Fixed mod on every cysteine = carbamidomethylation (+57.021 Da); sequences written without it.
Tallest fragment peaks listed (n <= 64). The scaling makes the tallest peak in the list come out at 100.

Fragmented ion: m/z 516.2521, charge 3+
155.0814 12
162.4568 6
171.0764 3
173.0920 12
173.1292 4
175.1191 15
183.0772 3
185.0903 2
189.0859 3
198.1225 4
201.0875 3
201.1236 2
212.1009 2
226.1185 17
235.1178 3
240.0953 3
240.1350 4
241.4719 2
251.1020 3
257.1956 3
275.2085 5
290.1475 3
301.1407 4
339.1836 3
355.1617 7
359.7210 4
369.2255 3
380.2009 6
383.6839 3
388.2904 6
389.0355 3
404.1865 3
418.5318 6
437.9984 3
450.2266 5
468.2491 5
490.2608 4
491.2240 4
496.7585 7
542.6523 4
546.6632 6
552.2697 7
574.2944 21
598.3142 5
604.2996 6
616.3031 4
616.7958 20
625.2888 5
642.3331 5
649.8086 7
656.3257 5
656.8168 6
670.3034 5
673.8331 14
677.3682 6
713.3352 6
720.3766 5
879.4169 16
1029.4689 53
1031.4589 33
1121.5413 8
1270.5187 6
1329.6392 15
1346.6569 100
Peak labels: 275.2085 -> y2, 388.2904 -> y3, 677.3682 -> y5, 339.1836 -> y5++, 879.4169 -> y7, 496.7585 -> y8++, 1121.5413 -> y9, 1346.6569 -> y11, 673.8331 -> y11++, 201.0875 -> b2, 257.1956 -> y2-H2O, 552.2697 -> y9-H2O++, 616.3031 -> y10-H2O++, 616.7958 -> y10-NH3++, 1329.6392 -> y11-NH3, 183.0772 -> b2-H2O, 173.0920 -> a2, 173.1292 -> internal LS-CO, 198.1225 -> internal PQ-CO, 201.1236 -> internal LS, 226.1185 -> internal PQ, 355.1617 -> internal PQE, 670.3034 -> internal PQELSD
Call: EAPQELSDCELKK
Conf.: secure
Formula: C64H107N17O25S
Calculated mass: 1545.7345 Da
Precursor error: -0.0 ppm
Matched intensity: 49%
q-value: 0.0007
Observed mass: 1545.734 Da

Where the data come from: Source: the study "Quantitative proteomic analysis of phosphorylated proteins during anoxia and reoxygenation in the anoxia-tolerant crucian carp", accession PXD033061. Species of origin: Carassius carassius. The sample: material: brain; extract: phosphopeptides (TiO2 enrichment). Proteins were proteolysed with trypsin. Mass spectrometer: Q Exactive.